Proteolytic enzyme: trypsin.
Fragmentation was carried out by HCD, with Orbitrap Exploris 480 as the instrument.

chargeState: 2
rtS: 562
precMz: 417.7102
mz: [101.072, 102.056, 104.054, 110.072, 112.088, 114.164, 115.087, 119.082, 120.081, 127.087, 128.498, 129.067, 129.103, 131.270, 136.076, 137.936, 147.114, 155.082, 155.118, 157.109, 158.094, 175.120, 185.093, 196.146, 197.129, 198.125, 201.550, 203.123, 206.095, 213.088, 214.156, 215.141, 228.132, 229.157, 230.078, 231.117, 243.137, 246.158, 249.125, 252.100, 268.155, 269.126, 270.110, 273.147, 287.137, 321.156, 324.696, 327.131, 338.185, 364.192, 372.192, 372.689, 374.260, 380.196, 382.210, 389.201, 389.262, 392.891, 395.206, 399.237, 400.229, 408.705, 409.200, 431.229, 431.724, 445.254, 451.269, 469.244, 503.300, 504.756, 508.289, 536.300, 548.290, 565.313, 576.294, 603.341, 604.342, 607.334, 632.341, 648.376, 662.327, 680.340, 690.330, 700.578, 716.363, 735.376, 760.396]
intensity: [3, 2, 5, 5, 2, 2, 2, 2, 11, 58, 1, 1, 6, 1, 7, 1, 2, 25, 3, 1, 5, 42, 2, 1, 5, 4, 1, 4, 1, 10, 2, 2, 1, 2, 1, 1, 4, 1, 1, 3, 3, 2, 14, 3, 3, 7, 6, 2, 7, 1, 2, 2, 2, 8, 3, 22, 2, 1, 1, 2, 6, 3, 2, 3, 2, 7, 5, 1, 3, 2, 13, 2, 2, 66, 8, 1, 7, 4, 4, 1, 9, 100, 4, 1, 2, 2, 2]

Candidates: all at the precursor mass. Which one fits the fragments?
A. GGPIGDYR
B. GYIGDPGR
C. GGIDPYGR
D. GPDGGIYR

Chosen: D (GPDGGIYR). Matches among the b and y ions: 4 for A, 2 for B, 4 for C and 10 for D.

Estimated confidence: 99%
Assignments:
112.088,imm(R-NH3)
127.087,a2
136.076,imm(Y)
155.082,b2
157.109,y1-H2O
158.094,y1-NH3
175.120,y1
185.093,PD-CO internal
213.088,PD internal
230.078,DGG internal
252.100,b3-H2O
270.110,b3
321.156,y2-NH3
327.131,b4
338.185,y2
380.196,y7-H2O(2+)
389.201,y7(2+)
408.705,precursor-H2O(2+)
409.200,precursor-NH3(2+)
451.269,y3
508.289,y4
548.290,y5-NH3
565.313,y5
662.327,y6-H2O
680.340,y6